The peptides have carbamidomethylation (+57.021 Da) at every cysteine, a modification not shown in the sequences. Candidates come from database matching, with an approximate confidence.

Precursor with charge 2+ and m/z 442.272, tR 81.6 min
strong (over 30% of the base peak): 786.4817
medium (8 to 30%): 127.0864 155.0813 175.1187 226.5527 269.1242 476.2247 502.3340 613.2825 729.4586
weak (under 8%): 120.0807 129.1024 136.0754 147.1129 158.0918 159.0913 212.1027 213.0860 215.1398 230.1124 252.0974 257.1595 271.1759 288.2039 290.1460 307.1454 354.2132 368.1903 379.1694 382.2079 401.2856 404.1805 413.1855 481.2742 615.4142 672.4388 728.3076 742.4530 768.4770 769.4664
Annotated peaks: y(1) +R = 175.1187, y(2) +L = 288.2039, y(3) +L = 401.2856, y(4) +T = 502.3340, y(5) +I = 615.4142, y(6) +G = 672.4388, y(7) +G = 729.4586, y(8) +G = 786.4817, b(2) +PG = 155.0813, b(3) +G = 212.1027, b(4) +G = 269.1242, b(5) +I = 382.2079, y(1)-NH3 = 158.0918, y(2)-NH3 = 271.1759, y(8)-H2O = 768.4770, a(2) = 127.0864, a(5) = 354.2132, internal-IT = 215.1398
Best candidate: PGGGITLLR - 99%
Modifications: none
Elemental formula: C39H70N12O11
Explained intensity: 75%
Backbone bonds with an ion: 8 of 8
Taxon: Fervidobacterium pennivorans
Neutral mass: 882.529 Da

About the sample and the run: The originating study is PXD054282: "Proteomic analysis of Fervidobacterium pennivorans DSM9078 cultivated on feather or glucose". Sample species: Fervidobacterium pennivorans DSM 9078. Sample conditions: strain: DSM 9078; genome: CP003260. Digestion: trypsin. MS/MS acquired on Orbitrap Exploris 480.